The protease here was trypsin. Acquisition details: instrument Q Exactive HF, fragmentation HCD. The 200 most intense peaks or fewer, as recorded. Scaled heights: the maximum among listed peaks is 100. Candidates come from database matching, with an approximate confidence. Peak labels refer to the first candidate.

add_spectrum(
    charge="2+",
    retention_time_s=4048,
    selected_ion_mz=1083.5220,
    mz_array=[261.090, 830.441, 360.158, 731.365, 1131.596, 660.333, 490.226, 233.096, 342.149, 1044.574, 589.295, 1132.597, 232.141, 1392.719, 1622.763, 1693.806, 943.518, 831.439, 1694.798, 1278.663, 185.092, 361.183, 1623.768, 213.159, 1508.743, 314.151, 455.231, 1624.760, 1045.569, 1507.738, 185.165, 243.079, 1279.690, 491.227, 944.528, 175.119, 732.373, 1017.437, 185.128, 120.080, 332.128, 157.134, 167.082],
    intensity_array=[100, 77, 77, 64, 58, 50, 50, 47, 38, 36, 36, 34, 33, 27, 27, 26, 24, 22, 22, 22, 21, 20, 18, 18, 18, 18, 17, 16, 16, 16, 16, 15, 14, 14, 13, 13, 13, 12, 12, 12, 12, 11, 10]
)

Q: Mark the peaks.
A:
m/z 175.119: y1
m/z 232.141: y2
m/z 361.183: y3
m/z 490.226: y4
m/z 589.295: y5
m/z 660.333: y6
m/z 731.365: y7
m/z 830.441: y8
m/z 943.518: y9
m/z 1044.574: y10
m/z 1131.596: y11
m/z 1278.663: y12
m/z 1392.719: y13
m/z 1507.738: y14
m/z 1622.763: y15
m/z 1693.806: y16
m/z 261.090: b2
m/z 360.158: b3
m/z 243.079: b2-H2O
m/z 342.149: b3-H2O
m/z 455.231: b4-H2O
m/z 1017.437: b9-H2O
m/z 233.096: a2
m/z 157.134: int LA-CO
m/z 185.128: int LA
m/z 185.165: int VL-CO
m/z 213.159: int VL
m/z 120.080: F immonium
m/z 491.227: y4 isotope
m/z 732.373: y7 isotope
m/z 831.439: y8 isotope
m/z 944.528: y9 isotope
m/z 1045.569: y10 isotope
m/z 1132.597: y11 isotope
m/z 1508.743: y14 isotope
m/z 1623.768: y15 isotope
m/z 1624.760: y15 2nd isotope
m/z 1694.798: y16 isotope

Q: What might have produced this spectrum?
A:
1) EMVLADDNFSTIVAAVEEGR (very strong)

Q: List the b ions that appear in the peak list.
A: b2 and b3.